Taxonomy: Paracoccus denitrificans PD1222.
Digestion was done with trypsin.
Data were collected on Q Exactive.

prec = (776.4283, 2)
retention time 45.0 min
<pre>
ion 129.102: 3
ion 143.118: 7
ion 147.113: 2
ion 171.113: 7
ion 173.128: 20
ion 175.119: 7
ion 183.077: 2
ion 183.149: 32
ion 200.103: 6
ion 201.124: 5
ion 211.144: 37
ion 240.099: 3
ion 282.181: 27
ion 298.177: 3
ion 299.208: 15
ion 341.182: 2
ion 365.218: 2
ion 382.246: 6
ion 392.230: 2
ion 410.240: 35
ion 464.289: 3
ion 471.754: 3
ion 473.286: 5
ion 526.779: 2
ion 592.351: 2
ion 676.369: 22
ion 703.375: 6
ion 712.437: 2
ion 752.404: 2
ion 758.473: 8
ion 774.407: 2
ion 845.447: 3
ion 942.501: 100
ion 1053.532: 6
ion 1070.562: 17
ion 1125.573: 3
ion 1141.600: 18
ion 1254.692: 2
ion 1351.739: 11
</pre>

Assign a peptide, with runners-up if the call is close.
TVPLAQPAATEAVQR
Confidence: confident

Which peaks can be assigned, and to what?
175.119 [y1] | 473.286 [y4] | 703.375 [y6] | 774.407 [y7] | 845.447 [y8] | 942.501 [y9] | 471.754 [y9++] | 1070.562 [y10] | 1141.600 [y11] | 1254.692 [y12] | 1351.739 [y13] | 676.369 [y13++] | 201.124 [b2] | 298.177 [b3] | 1053.532 [y10-NH3] | 526.779 [y10-H2O++] | 464.289 [b5-H2O] | 592.351 [b6-H2O] | 173.128 [a2] | 143.118 [int. AV-CO] | 171.113 [int. AV] | 183.149 [int. PL-CO] | 200.103 [int. AQ] | 211.144 [int. PL] | 282.181 [int. PLA] | 341.182 [int. PAAT] | 410.240 [int. PLAQ]

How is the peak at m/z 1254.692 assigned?
The identity of the m/z 1254.692 peak is y12: the last 12 residues (LAQPAATEAVQR), charge 1+.

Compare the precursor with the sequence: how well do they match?
The calculated m/z is 776.4281, so the error is +0.3 ppm.

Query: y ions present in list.
y1, y4, y6, y7, y8, y9, y10, y11, y12 and y13.